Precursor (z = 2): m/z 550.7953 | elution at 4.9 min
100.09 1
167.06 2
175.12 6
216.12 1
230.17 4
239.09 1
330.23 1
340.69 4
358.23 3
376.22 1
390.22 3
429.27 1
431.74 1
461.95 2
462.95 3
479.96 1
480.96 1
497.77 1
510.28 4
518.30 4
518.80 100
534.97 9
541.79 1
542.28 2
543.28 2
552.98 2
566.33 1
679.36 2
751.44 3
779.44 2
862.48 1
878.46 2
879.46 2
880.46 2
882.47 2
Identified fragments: 175.12 [y1], 230.17 [intact tag], 330.23 [a1], 340.69 [b4^2], 358.23 [b1], 390.22 [b5^2], 429.27 [b2], 518.80 [p-CH4SO^2], 541.79 [p-H2O^2], 542.28 [p-NH3^2], 566.33 [b3], 679.36 [y6-CH4SO], 751.44 [a5], 779.44 [b5], 862.48 [b6-CH4SO]
Putative IDs:
1. [TMT6plex]-QAHNVM[Oxidation]R, high, 90%
Elemental formula: C42[13C]4H78N15[15N]O13S; Monoisotopic mass: 1099.5760 Da; Precursor error: +0.1 ppm; Backbone bonds with an ion: 6 of 6; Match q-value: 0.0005; Protein match: Tryptophan synthase beta chain (trpB, A0ABX6NHZ3); Species: Oceanidesulfovibrio marinus; Order taken from the database: none

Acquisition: Sample: Oceanidesulfovibrio marinus. Sample details: run type: fraction series; strain: CS1; material: cells. The peptides come from proteins digested with trypsin. The mass spectrometer used was Q Exactive Plus, with HCD as the fragmentation method.